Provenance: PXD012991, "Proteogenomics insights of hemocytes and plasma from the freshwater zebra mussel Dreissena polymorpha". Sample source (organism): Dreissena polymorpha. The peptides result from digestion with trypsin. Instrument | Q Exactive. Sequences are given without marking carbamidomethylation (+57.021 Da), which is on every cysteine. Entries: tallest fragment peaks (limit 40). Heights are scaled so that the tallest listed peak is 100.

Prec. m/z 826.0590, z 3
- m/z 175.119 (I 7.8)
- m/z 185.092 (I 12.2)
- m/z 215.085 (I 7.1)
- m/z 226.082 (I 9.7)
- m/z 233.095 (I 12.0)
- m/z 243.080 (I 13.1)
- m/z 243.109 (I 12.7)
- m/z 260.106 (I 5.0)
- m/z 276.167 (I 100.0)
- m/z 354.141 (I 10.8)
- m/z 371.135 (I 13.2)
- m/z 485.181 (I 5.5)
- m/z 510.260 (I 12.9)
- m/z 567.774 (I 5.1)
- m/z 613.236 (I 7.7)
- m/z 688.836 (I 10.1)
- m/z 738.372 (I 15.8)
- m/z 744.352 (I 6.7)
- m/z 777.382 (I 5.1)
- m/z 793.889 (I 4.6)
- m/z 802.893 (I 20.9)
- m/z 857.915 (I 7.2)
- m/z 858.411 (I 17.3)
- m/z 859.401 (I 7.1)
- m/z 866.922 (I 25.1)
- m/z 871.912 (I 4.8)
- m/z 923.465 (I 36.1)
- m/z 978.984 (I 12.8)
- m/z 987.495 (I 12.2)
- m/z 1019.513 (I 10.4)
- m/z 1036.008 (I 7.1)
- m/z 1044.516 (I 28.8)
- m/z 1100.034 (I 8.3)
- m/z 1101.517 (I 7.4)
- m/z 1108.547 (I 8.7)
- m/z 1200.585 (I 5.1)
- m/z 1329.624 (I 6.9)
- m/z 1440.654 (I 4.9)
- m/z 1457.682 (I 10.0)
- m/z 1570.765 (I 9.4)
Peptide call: EMQNQLQEVLEDLETERDTR 0.99
Modifications: none | Formula: C100H166N30O41S | Calculated mass: 2475.1547 Da | Share of listed intensity explained: 81% | Bond coverage: 13 of 19 | Taxon: Dreissena polymorpha | Order taken from the database: E1-M2, L10-E11, L13-E14, T15-D18
Matched peaks: y2 = 276.167, y15 2+ = 923.465, y17 2+ = 1044.516, y14 2+ = 866.922, y13 2+ = 802.893, y14-NH3 2+ = 858.411, y12 2+ = 738.372, b3-H2O = 371.135, b2-H2O = 243.080, y8 2+ = 510.260, y16-NH3 2+ = 978.984, internal QN = 243.109, y16 2+ = 987.495, a2 = 233.095, y8 = 1019.513, y11 2+ = 688.836, y18 2+ = 1108.547, y18-NH3 2+ = 1100.034, y1 = 175.119, b5-H2O = 613.236, y14-H2O 2+ = 857.915, y17-NH3 2+ = 1036.008, b4-H2O = 485.181, y6 = 777.382, y9 2+ = 567.774, internal MQ = 260.106, y13-H2O 2+ = 793.889